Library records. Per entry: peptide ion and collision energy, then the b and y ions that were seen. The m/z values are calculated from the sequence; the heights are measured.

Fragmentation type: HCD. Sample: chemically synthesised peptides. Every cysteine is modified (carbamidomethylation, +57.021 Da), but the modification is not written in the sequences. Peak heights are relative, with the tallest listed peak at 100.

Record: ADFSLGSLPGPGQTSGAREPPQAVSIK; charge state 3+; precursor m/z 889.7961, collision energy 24
BEGIN PEAKS
- 147.113	1% "y1"
- 187.071	1% "b2"
- 260.197	1% "y2"
- 334.140	1% "b3"
- 347.229	1% "y3"
- 421.172	1% "b4"
- 446.297	1% "y4"
- 517.334	1% "y5"
- 534.256	1% "b5"
- 591.277	1% "b6"
- 678.309	1% "b7"
- 720.894	1% "y14++"
- 742.446	1% "y7"
- 791.393	1% "b8"
- 813.434	1% "y16++"
- 861.960	1% "y17++"
- 888.446	4% "b9"
- 890.471	100% "y18++"
- 938.997	13% "y19++"
- 963.471	1% "b20++"
- 995.539	1% "y20++"
- 1011.998	1% "b21++"
- 1039.055	1% "y21++"
- 1067.566	2% "y22++"
- 1099.542	1% "b12"
- 1124.108	1% "y23++"
- 1124.642	1% "y10"
END PEAKS

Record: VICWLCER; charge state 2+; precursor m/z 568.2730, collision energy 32
BEGIN PEAKS
- 175.119	12% "y1"
- 213.160	29% "b2"
- 289.142	1% "y4++"
- 304.162	6% "y2"
- 373.190	18% "b3"
- 382.181	1% "y5++"
- 462.197	26% "y6++"
- 464.192	32% "y3"
- 518.739	2% "y7++"
- 559.270	2% "b4"
- 577.276	47% "y4"
- 672.354	1% "b5"
- 763.356	48% "y5"
- 832.384	2% "b6"
- 923.386	100% "y6"
- 1036.470	6% "y7"
END PEAKS

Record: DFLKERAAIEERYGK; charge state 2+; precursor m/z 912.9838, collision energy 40
BEGIN PEAKS
- 147.113	35% "y1"
- 204.134	89% "y2"
- 263.103	100% "b2"
- 367.198	62% "y3"
- 376.187	10% "b3"
- 523.299	42% "y4"
- 596.825	24% "y10++"
- 652.341	79% "y5"
- 729.889	15% "b12++"
- 781.384	19% "y6"
- 855.470	90% "y14++"
- 894.468	21% "y7"
- 931.500	18% "b8"
- 965.505	34% "y8"
- 1036.542	51% "y9"
- 1044.584	21% "b9"
- 1173.626	20% "b10"
END PEAKS

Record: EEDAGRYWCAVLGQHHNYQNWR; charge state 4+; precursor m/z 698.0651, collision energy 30
BEGIN PEAKS
- 175.119	6% "y1"
- 259.092	9% "b2"
- 484.901	5% "y11+++"
- 509.236	12% "y7++"
- 577.766	20% "y8++"
- 594.946	3% "y14+++"
- 603.300	5% "y4"
- 619.748	3% "b10++"
- 670.306	63% "y10++"
- 726.848	100% "y11++"
- 766.363	11% "y5"
- 776.382	51% "y12++"
- 782.368	53% "y18+++"
- 806.047	35% "y19+++"
- 811.900	57% "y13++"
- 844.389	95% "y20+++"
- 880.406	27% "y6"
- 887.404	10% "y21+++"
- 891.916	34% "y14++"
- 1017.465	29% "y7"
- 1154.524	5% "y8"
- 1238.490	3% "b10"
END PEAKS

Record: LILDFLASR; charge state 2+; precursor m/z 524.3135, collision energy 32
BEGIN PEAKS
- 175.119	3% "y1"
- 227.175	34% "b2"
- 262.151	3% "y2"
- 297.174	1% "y5++"
- 333.188	8% "y3"
- 340.259	1% "b3"
- 411.229	1% "y7++"
- 446.272	9% "y4"
- 455.286	1% "b4"
- 467.771	1% "y8++"
- 593.341	30% "y5"
- 602.355	1% "b5"
- 708.367	35% "y6"
- 821.452	100% "y7"
- 934.536	6% "y8"
END PEAKS

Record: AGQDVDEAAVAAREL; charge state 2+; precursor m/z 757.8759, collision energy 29
BEGIN PEAKS
- 129.066	11% "b2"
- 132.102	1% "y1"
- 257.124	24% "b3"
- 372.151	54% "b4"
- 417.246	17% "y3"
- 471.220	14% "b5"
- 488.283	32% "y4"
- 559.320	85% "y5"
- 586.247	7% "b6"
- 627.807	1% "b13++"
- 658.388	43% "y6"
- 692.329	1% "b14++"
- 693.847	2% "y13++"
- 715.289	4% "b7"
- 729.425	58% "y7"
- 786.326	6% "b8"
- 800.462	53% "y8"
- 857.364	6% "b9"
- 929.505	35% "y9"
- 956.432	3% "b10"
- 1044.532	100% "y10"
- 1143.600	25% "y11"
- 1254.607	1% "b13"
- 1258.627	29% "y12"
- 1386.686	1% "y13"
- 1443.707	1% "y14"
END PEAKS

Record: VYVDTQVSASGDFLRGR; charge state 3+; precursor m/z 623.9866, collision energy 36
BEGIN PEAKS
- 175.119	34% "y1"
- 232.140	11% "y2"
- 263.139	74% "b2"
- 324.701	26% "y5++"
- 533.275	39% "y10++"
- 582.810	42% "y11++"
- 648.394	54% "y5"
- 697.363	94% "y13++"
- 754.876	72% "y14++"
- 804.410	100% "y15++"
- 805.409	40% "b7"
- 885.942	11% "y16++"
END PEAKS

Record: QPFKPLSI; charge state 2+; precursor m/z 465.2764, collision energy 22
BEGIN PEAKS
- 132.102	65% "y1"
- 219.134	89% "y2"
- 226.119	1% "b2"
- 332.218	2% "y3"
- 352.721	7% "y6++"
- 373.187	2% "b3"
- 399.729	19% "b7++"
- 401.247	9% "y7++"
- 429.271	100% "y4"
- 557.366	28% "y5"
- 704.434	29% "y6"
- 798.451	5% "b7"
- 801.487	3% "y7"
END PEAKS

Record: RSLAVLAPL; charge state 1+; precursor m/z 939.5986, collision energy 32
BEGIN PEAKS
- 229.155	53% "y2"
- 244.140	23% "b2"
- 300.192	22% "y3"
- 357.224	21% "b3"
- 428.262	22% "b4"
- 527.330	22% "b5"
- 640.414	62% "b6"
- 711.451	100% "b7"
- 808.504	18% "b8"
END PEAKS

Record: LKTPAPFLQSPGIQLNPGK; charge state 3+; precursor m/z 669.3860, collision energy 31
BEGIN PEAKS
- 147.113	21% "y1"
- 204.134	8% "y2"
- 242.186	31% "b2"
- 301.187	63% "y3"
- 304.692	8% "b6++"
- 343.234	18% "b3"
- 378.226	8% "b7++"
- 415.230	21% "y4"
- 434.768	8% "b8++"
- 462.269	96% "y9++"
- 498.797	7% "b9++"
- 505.785	15% "y10++"
- 511.324	7% "b5"
- 528.314	15% "y5"
- 542.313	7% "b10++"
- 656.373	28% "y6"
- 739.922	7% "b14++"
- 748.417	14% "y14++"
- 755.445	17% "b7"
- 769.457	5% "y7"
- 826.478	22% "y8"
- 832.462	5% "y16++"
- 868.529	14% "b8"
- 923.531	100% "y9"
- 996.588	9% "b9"
- 1010.563	37% "y10"
- 1083.620	11% "b10"
- 1138.621	8% "y11"
END PEAKS

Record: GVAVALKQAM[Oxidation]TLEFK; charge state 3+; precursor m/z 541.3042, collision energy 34
BEGIN PEAKS
- 147.113	36% "y1"
- 157.097	100% "b2"
- 228.134	89% "b3"
- 294.181	76% "y2"
- 327.203	10% "b4"
- 398.240	3% "b5"
- 423.224	14% "y3"
- 428.218	2% "y7++"
- 536.308	11% "y4"
- 556.294	56% "y9++"
- 612.836	36% "y10++"
- 637.356	17% "y5"
- 648.355	67% "y11++"
- 697.889	34% "y12++"
- 733.408	38% "y13++"
- 784.391	11% "y6"
- 855.428	37% "y7"
- 983.487	72% "y8"
- 1111.582	20% "y9"
- 1224.666	6% "y10"
END PEAKS

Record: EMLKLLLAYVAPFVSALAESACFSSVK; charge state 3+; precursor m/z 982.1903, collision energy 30
BEGIN PEAKS
- 147.113	18% "y1"
- 246.181	6% "y2"
- 261.090	4% "b2"
- 333.213	29% "y3"
- 374.174	4% "b3"
- 420.245	29% "y4"
- 456.783	4% "b8++"
- 502.269	19% "b4"
- 538.315	17% "b9++"
- 567.314	19% "y5"
- 587.849	20% "b10++"
- 615.353	23% "b5"
- 623.367	17% "b11++"
- 671.894	5% "b12++"
- 727.344	38% "y6"
- 728.438	12% "b6"
- 745.428	5% "b13++"
- 794.962	6% "b14++"
- 798.381	44% "y7"
- 838.478	4% "b15++"
- 841.522	19% "b7"
- 850.422	13% "y16++"
- 873.997	3% "b16++"
- 885.413	68% "y8"
- 885.940	5% "y17++"
- 912.559	40% "b8"
- 1014.456	80% "y9"
- 1030.579	1% "b19++"
- 1075.622	38% "b9"
- 1085.493	100% "y10"
- 1174.690	29% "b10"
- 1198.577	54% "y11"
- 1245.728	69% "b11"
- 1269.614	21% "y12"
- 1356.646	39% "y13"
- 1455.715	8% "y14"
- 1489.849	4% "b13"
- 1588.917	1% "b14"
- 1602.783	3% "y15"
- 1699.836	14% "y16"
- 1770.873	1% "y17"
END PEAKS

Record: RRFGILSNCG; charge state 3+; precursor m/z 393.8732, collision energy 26
BEGIN PEAKS
- 236.070	13% "y2"
- 259.153	1% "b4++"
- 315.695	11% "b5++"
- 372.237	30% "b6++"
- 415.753	33% "b7++"
- 472.775	100% "b8++"
- 552.790	3% "b9++"
END PEAKS

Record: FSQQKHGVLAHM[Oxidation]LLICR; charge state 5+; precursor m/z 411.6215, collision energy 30
BEGIN PEAKS
- 175.119	27% "y1"
- 235.108	9% "b2"
- 335.150	100% "y2"
- 407.204	8% "b7++"
- 411.888	57% "b11+++"
- 448.234	69% "y3"
- 456.738	3% "b8++"
- 460.900	75% "b12+++"
- 498.594	2% "b13+++"
- 513.280	5% "b9++"
- 548.799	28% "b10++"
- 561.318	17% "y4"
- 617.328	58% "b11++"
- 674.402	10% "y5"
- 690.846	12% "b12++"
END PEAKS